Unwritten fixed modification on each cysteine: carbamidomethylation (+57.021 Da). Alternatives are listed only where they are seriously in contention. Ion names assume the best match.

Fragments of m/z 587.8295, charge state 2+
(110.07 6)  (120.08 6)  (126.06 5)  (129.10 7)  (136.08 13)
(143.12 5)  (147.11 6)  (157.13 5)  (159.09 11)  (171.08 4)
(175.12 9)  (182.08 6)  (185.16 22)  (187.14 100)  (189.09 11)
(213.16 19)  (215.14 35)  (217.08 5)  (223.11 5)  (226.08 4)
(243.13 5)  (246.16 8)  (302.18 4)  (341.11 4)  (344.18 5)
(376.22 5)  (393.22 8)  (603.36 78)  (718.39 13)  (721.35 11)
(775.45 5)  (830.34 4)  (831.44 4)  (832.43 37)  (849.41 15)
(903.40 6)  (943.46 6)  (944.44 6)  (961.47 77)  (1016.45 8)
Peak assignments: {"147.11": "y1 +K", "376.22": "y3 +TQ", "721.35": "y6 +DVM", "849.41": "y7 +Q", "213.16": "b2 +VL", "129.10": "y1-H2O", "185.16": "a2"}
ID: VLIQDVMTQK
ID confidence: probable, 90%
Modified residues: none; Molecular formula: C51H91N13O16S; Bond coverage: 5 of 9; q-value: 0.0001; Observed mass: 1173.644 Da; Residues the ladder does not order: V1-L2, D5-M7, T8-Q9
Looks chimeric with: TLENDPLFAR, charge 2, m/z 588.31; its peaks: y1 175.12, b2 215.14, y2 246.16, b3 344.18, y3 393.22, y5 603.36, y6 718.39, y7 832.43, y8 961.47

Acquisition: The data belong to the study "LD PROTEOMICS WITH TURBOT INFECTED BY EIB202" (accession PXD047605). Sample: Scophthalmus maximus. Sample conditions: material: liver lipid droplets; time: 48 hours post-injection; treatment: PBS injection (control). The digest was prepared with trypsin. Fragmentation by HCD; spectra measured on Q Exactive HF.